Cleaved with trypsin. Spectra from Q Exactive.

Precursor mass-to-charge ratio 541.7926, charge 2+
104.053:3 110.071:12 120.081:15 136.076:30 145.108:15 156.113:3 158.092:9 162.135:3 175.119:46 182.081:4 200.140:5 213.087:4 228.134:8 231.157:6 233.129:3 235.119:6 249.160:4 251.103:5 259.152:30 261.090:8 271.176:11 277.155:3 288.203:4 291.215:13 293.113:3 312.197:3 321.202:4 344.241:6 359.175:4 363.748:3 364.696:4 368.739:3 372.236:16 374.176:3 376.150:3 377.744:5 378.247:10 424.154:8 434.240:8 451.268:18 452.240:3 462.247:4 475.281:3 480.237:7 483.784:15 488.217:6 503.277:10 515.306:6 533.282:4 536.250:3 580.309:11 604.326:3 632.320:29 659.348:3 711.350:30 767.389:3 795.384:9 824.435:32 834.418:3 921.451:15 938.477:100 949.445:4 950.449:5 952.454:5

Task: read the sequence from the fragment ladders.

For the precursor at m/z 541.7926 in charge state 2+, the neutral mass is 1081.571 Da.

y-ion ladder, read starting at the C-terminus, from H2O plus a proton (19.018):
y1 175.119: +156.101 = R
y2 288.203: +113.084 = L/I
y3 451.268: +163.065 = Y
y4 580.309: +129.041 = E
y5 711.350: +131.041 = M
y6 824.435: +113.085 = L/I
The gap from the last y ion to the whole peptide (MH+) is 258.14, which corresponds to N with the terminal +144.10

b ions in order from the N-terminus, measured from a proton (1.007):
b1 259.152: +258.145 = N with the terminal +144.10
b2 372.236: +113.084 = L/I
b3 503.277: +131.041 = M
b4 632.320: +129.043 = E
b5 795.384: +163.064 = Y
What is left from the last b ion to MH+ less water: 269.18 = a gap that may be L/I + R (this step gives no order)

So the match is [iTRAQ4plex]-NIMEYLR, and its mass works out to 1081.571 Da. The masses do not tell L from I, so that choice is not read from the ladders.

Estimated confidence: firm, 99%
What each peak is:
| m/z | ion |
|---|---|
| 175.119 | y_1 |
| 288.203 | y_2 |
| 451.268 | y_3 |
| 580.309 | y_4 |
| 711.350 | y_5 |
| 824.435 | y_6 |
| 259.152 | b_1 |
| 372.236 | b_2 |
| 503.277 | b_3 |
| 632.320 | b_4 |
| 795.384 | b_5 |
| 158.092 | y_1-NH3 |
| 271.176 | y_2-NH3 |
| 434.240 | y_3-NH3 |
| 231.157 | a_1 |
| 344.241 | a_2 |
| 475.281 | a_3 |
| 604.326 | a_4 |
| 767.389 | a_5 |
| 533.282 | prec-NH3(2+) |
| 249.160 | internal YL-CO |
| 261.090 | internal ME |
| 277.155 | internal YL |
| 293.113 | internal EY |
| 374.176 | internal IME |
| 424.154 | internal MEY |
| 104.053 | immonium M |
| 136.076 | immonium Y |
| 145.108 | intact tag |